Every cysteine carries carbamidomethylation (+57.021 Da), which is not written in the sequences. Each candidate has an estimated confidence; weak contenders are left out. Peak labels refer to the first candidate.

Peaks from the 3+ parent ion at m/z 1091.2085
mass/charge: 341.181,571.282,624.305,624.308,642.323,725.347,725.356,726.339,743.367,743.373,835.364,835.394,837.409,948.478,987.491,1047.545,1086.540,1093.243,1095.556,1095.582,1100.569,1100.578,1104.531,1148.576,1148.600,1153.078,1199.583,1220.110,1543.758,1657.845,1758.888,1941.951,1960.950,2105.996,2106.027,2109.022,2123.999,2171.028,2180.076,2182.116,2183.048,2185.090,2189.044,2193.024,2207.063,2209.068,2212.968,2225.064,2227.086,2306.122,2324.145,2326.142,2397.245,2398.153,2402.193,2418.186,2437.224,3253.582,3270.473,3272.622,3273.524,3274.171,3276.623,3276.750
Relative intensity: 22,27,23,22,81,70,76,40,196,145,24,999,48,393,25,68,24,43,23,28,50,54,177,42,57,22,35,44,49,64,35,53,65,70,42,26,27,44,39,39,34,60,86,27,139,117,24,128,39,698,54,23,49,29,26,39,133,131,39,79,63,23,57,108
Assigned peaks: 835.39 y7 | 948.48 y8 | 1047.55 y9 | 1148.60 y10 | 571.28 b7 | 642.32 b8 | 743.37 b9 | 987.49 b11 | 1100.57 b12 | 1657.85 b17 | 1758.89 b18 | 1960.95 b20 | 2124.00 b21 | 2225.06 b22 | 2324.15 b23 | 2437.22 b24 | 624.31 b8-H2O | 725.36 b9-H2O | 726.34 b9-NH3 | 2106.00 b21-H2O | 2207.06 b22-H2O | 2306.12 b23-H2O | 341.18 int. AATP
ID: GLGNGTAATPFIVTN[Deamidated]EITDSYTVLPGDDYIR
Certainty: leaning
Precursor neutral mass: 3270.604 Da

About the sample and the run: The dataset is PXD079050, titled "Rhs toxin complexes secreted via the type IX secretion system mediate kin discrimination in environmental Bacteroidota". The sample is from Chryseobacterium nematophagum. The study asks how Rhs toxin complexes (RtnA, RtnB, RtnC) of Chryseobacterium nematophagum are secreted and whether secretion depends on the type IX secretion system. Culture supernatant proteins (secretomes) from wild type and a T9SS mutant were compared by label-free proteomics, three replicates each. Overnight culture supernatants were filtered and proteins precipitated with TCA, then digested with trypsin by FASP. Peptides were run by nanoLC on a C18 Aurora column coupled to a timsTOF HT in DDA-PASEF mode. Conditions of this sample: material: culture supernatant (secreted proteins); genotype: wild type; time: overnight culture; extract: TCA precipitation. Proteins were subjected to digestion with trypsin. The experiment used timsTOF HT as its mass spectrometer.